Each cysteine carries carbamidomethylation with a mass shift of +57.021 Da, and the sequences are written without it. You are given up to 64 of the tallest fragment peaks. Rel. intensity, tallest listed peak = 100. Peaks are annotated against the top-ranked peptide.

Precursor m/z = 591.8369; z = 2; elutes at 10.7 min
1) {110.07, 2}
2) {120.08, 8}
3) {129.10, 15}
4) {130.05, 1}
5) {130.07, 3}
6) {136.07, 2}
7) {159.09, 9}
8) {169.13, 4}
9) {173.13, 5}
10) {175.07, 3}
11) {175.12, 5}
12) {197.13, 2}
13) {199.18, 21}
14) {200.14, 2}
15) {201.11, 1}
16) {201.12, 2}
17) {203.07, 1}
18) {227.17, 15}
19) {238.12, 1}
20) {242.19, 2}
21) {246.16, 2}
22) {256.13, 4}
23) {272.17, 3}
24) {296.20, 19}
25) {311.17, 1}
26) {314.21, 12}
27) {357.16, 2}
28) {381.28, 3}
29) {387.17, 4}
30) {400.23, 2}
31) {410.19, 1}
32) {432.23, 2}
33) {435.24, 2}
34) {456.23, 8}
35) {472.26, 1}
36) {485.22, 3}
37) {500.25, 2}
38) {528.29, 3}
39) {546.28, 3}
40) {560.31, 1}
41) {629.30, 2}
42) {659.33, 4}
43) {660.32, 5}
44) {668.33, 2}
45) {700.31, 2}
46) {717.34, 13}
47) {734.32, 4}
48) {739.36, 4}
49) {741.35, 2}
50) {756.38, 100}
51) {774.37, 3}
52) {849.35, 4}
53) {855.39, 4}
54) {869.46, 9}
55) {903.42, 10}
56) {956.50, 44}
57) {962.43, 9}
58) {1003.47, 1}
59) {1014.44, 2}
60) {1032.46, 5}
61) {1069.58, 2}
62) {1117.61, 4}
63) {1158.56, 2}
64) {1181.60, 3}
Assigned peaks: y1 +R at 175.12, y2 +P at 272.17, y3 +Q at 400.23, y4 +Q at 528.29, y5 +M at 659.33, y6 +P at 756.38, y7 +L at 869.46, y7²⁺ at 435.24, y8 +S at 956.50, y9 +L at 1069.58, b2 +LL at 227.17, b3 +S at 314.21, y6-NH3 at 739.36, b3-H2O at 296.20, a2 at 199.18, internal LS-CO at 173.13, internal LS at 201.12, internal PMQ at 357.16, internal PMQQ at 485.22
Call: LLSLPMQQPR (secure, 99%)
Error: +0.2 ppm; Intensity explained: 61%; Neutral mass: 1181.659 Da

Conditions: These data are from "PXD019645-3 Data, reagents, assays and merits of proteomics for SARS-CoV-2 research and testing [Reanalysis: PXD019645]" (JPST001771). Cell lysates digested, peptides fractionated into many fractions (possibly stable isotope labelled), analysed by LC-MS/MS on an Orbitrap Fusion Lumos; reanalysed with MaxQuant. Recorded for this sample: material: cells. Protease: trypsin. For these measurements the instrument was Orbitrap Fusion Lumos.